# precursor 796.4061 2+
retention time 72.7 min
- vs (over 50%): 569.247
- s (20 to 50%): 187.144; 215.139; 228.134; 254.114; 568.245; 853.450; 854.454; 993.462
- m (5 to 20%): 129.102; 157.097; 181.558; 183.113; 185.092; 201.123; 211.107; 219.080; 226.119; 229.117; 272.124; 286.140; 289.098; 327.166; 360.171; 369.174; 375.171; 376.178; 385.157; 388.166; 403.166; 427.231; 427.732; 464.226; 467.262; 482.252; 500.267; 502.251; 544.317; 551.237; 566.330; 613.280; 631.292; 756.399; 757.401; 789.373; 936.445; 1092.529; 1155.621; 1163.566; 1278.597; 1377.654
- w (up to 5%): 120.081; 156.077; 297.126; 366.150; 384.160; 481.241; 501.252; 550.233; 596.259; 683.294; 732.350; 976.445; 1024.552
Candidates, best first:
* TIVDAVGFGDQINKD 0.90
Precursor mass error: +5.5 ppm; Share of listed intensity explained: 28%; Bond coverage: 9 of 14; Protein match: Septin-8 (SEPTIN8, Q92599); Position in protein: 100-114; Observed mass: 1590.798 Da; Residues the ladder does not order: T1-I2, D10-I12, N13-D15
Explained peaks:
376.178	y3+
732.350	y6+
789.373	y7+
936.445	y8+
993.462	y9+
1092.529	y10+
1163.566	y11+
1278.597	y12+
1377.654	y13+
215.139	b2+
500.267	b5+
976.445	y9-NH3+
631.292	y12-NH3++
482.252	b5-H2O+
187.144	a2+
228.134	internal AVG
286.140	internal VDA
120.081	imm F

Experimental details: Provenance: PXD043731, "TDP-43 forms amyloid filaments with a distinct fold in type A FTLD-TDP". The specimen is from Homo sapiens. Protein digestion was performed with chymotrypsin. Fragmentation was carried out by HCD, with Orbitrap Eclipse as the instrument.